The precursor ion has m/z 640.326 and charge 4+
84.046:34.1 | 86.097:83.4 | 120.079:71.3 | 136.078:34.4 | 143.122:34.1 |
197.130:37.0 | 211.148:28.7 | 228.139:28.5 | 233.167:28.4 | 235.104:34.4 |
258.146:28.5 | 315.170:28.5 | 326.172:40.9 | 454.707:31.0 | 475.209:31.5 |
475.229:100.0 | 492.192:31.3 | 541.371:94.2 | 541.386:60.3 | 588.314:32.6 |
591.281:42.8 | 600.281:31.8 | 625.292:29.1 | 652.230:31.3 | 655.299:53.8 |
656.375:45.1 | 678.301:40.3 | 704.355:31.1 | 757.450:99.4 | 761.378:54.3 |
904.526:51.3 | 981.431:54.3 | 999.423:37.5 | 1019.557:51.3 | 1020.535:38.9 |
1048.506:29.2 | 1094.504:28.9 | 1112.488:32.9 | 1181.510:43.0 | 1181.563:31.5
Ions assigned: 541.371 -> y(5), 757.450 -> y(7) +TD, 904.526 -> y(8) +F, 1019.557 -> y(9) +D, 655.299 -> b(6), 999.423 -> b(9) +PC(cam)S, 1112.488 -> b(10) +L, 600.281 -> b(11)^2+ +S, 1094.504 -> b(10)-H2O, 1181.510 -> b(11)-H2O, 761.378 -> b(14)-H2O^2+, 315.170 -> SVQ internal, 326.172 -> DPL internal, 84.046 -> immonium E-H2O, 86.097 -> immonium L/I, 120.079 -> immonium F
Potential peptides:
1) LESHSTPC(cam)SLSVQLDFTDPLLAK (high, 90%)
PTMs: carbamidomethylation on C8 | Share of listed intensity explained: 48% | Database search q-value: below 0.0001 | Protein: Ectopic P granules protein 5 homolog (EPG5, Q9HCE0) | Location: 1471-1493 | Taxon: Homo sapiens | Observed mass: 2557.275 Da

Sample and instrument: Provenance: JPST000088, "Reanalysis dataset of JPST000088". The sample analysed here came from Homo sapiens. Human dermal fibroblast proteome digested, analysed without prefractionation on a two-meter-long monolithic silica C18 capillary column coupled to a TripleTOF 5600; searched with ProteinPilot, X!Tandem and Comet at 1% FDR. Proteolysis: trypsin. Instrument | TripleTOF 5600.